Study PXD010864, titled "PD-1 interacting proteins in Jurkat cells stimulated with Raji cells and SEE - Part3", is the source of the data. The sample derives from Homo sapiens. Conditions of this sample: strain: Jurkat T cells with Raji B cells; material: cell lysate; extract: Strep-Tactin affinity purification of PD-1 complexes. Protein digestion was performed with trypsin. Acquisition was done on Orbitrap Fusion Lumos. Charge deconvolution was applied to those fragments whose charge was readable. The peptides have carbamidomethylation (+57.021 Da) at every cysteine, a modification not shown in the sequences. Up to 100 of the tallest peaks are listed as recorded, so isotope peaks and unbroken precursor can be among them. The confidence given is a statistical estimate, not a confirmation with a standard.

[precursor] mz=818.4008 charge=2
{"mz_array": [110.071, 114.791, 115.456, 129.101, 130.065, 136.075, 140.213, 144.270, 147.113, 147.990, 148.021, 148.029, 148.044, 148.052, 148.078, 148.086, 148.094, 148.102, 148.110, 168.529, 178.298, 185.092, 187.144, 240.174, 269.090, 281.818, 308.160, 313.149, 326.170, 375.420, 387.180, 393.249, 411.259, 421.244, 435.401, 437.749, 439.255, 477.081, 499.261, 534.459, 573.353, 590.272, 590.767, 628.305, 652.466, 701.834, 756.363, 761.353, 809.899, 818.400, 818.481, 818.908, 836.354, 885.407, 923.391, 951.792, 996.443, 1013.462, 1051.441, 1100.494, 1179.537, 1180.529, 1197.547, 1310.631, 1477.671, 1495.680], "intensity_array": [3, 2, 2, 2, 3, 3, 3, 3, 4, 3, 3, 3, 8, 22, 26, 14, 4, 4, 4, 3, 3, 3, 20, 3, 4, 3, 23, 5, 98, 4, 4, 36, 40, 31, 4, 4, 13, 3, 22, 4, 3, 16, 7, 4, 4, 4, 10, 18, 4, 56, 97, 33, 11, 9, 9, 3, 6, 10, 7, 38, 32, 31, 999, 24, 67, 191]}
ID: [Gln->pyro-Glu]-QITIPSQEQEHSQK (90%)
Formula: C69H110N20O26
Calculated monoisotopic mass: 1634.7900 Da
Error: -1.8 ppm
Bonds covered: 9 of 13
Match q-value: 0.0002
Protein match: Semenogelin-1 (SEMG1, P04279)
Precursor neutral mass: 1634.787 Da
Fragment matches:
m/z 110.07: imm. H
m/z 129.10: y1-H2O
m/z 147.11: y1
m/z 185.09: int PS
m/z 308.16: b3-H2O
m/z 313.15: int PSQ
m/z 326.17: b3
m/z 411.26: a4
m/z 421.24: b4-H2O
m/z 439.26: b4
m/z 499.26: y4
m/z 590.27: y10-H2O++
m/z 590.77: y10-NH3++
m/z 628.31: y5
m/z 756.36: y6
m/z 818.40: parent++
m/z 818.91: parent++ 13C
m/z 885.41: y7
m/z 996.44: y8-NH3
m/z 1013.46: y8
m/z 1100.49: y9
m/z 1179.54: y10-H2O
m/z 1197.55: y10
m/z 1310.63: y11